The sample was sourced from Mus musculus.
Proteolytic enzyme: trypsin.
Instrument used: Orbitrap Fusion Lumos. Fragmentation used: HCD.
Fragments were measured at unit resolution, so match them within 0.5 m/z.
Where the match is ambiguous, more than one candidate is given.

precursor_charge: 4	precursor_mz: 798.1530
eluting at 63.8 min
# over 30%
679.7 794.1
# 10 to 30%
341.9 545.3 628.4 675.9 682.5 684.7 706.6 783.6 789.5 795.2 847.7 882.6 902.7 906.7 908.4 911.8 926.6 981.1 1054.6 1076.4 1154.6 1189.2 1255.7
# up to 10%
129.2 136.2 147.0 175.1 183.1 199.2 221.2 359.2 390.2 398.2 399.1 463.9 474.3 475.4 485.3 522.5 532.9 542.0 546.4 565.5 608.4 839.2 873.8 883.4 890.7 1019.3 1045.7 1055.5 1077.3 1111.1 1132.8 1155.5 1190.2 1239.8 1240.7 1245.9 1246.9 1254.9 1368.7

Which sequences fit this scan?
RSDSSTYELDTIQQHQAFLSSLHASVLR, high, 99%

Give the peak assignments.
175.1: y1; 474.3: y4; 545.3: y5; 682.5: y6; 341.9: y6++; 398.2: y7++; 882.6: y8; 485.3: y9++; 542.0: y10++; 783.6: y14++; 847.7: y15++; 565.5: y15+++; 911.8: y16++; 608.4: y16+++; 679.7: y18+++; 1076.4: y19++; 1132.8: y20++; 359.2: b3; 926.6: b8; 463.9: b8++; 1255.7: b11; 628.4: b11++; 1368.7: b12; 981.1: b17++; 1054.6: b18++; 1111.1: b19++; 1254.9: b22++; 902.7: y16-H2O++; 908.4: b8-H2O; 1045.7: b18-H2O++; 129.2: a1; 1154.6: b10 or b20++; 794.1: prec-H2O++++; 136.2: imm. Y; 546.4: y5 isotope; 883.4: y8 isotope